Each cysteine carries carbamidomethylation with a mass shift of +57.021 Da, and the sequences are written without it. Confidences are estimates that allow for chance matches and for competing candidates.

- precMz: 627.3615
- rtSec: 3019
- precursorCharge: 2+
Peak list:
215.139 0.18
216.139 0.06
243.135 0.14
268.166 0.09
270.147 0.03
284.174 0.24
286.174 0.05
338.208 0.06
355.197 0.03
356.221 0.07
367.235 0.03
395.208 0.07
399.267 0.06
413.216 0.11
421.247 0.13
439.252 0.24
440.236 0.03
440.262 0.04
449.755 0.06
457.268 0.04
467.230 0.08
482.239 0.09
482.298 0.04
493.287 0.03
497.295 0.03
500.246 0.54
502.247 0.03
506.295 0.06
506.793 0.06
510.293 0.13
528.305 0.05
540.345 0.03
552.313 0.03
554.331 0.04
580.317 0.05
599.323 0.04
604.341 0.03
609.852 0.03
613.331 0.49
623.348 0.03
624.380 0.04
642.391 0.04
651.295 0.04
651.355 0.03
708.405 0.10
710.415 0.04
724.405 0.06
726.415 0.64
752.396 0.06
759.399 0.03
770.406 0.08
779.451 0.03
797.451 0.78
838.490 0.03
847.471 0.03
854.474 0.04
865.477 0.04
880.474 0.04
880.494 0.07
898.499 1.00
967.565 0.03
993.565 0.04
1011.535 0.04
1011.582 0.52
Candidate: EILTALISEHK (high)
Mods: none
Elemental formula: C56H96N14O18
Intensity explained: 80%
Cleavages seen: 8 of 10
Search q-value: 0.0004
Precursor neutral mass: 1252.708 Da
Marked peaks:
215.139,a2
243.135,b2
268.166,internal-LTA-H2O
284.174,y2
286.174,internal-LTA
338.208,b3-H2O
355.197,y6-NH3^2
356.221,b3
395.208,y3-H2O
413.216,y3
439.252,b4-H2O
449.755,y8^2
457.268,b4
482.239,y4-H2O
497.295,y9-H2O^2
500.246,y4
506.295,y9^2
506.793,y9^2+i
510.293,b5-H2O
528.305,b5
554.331,y10-NH3^2
613.331,y5
708.405,y6-H2O
726.415,y6
779.451,y7-H2O
797.451,y7
880.494,y8-H2O
898.499,y8
993.565,y9-H2O
1011.582,y9

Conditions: Material from Adineta vaga was analysed. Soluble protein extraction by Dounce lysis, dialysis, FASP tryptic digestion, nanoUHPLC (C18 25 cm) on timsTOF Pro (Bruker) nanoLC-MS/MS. Experimental condition: material: whole animal soluble protein extract. Peptides were generated by digestion with trypsin. The mass spectrometer was timsTOF Pro.